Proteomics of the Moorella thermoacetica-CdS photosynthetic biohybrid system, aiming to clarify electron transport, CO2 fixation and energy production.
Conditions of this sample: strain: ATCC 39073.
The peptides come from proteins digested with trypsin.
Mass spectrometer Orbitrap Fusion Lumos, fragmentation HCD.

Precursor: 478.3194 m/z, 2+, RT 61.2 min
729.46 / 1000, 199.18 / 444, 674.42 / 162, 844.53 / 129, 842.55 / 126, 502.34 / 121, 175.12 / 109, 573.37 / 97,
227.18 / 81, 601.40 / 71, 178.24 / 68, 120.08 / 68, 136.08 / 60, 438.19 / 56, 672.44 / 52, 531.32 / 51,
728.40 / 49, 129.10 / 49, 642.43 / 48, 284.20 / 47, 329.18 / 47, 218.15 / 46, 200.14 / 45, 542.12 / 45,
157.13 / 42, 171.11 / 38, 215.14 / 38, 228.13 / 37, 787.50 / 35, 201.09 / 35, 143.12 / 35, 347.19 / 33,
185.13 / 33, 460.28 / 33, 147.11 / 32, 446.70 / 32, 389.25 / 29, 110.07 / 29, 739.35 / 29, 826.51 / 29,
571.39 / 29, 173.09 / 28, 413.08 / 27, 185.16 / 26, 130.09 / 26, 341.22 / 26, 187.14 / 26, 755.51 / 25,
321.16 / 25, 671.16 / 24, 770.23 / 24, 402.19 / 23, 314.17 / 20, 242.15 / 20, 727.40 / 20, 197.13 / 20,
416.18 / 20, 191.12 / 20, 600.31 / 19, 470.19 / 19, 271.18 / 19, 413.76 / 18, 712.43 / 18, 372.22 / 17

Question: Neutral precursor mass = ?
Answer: Applying (m/z − 1.00728) × 2 yields 954.624 Da.

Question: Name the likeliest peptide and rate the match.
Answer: IIGAVLTIR (99%)

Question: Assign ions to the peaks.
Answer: internal IG-28 at 143.12; internal IG at 171.11; y1 at 175.12; internal LT-28 at 187.14; internal LT-18 at 197.13; a2 at 199.18; internal LT at 215.14; b2 at 227.18; internal GAV at 228.13; internal IGA at 242.15; y2-17 at 271.18; b3 at 284.20; internal IGAV at 341.22; y3-17 at 372.22; y3 at 389.25; y4 at 502.34; y5 at 601.40; y6 at 672.44; y7-17 at 712.43; y7 at 729.46; y8 at 842.55
Looks chimeric with: AEIAAILVR (2+), giving b2 at 201.09; b3 at 314.17; y5 at 571.39; y6 at 642.43; y7 at 755.51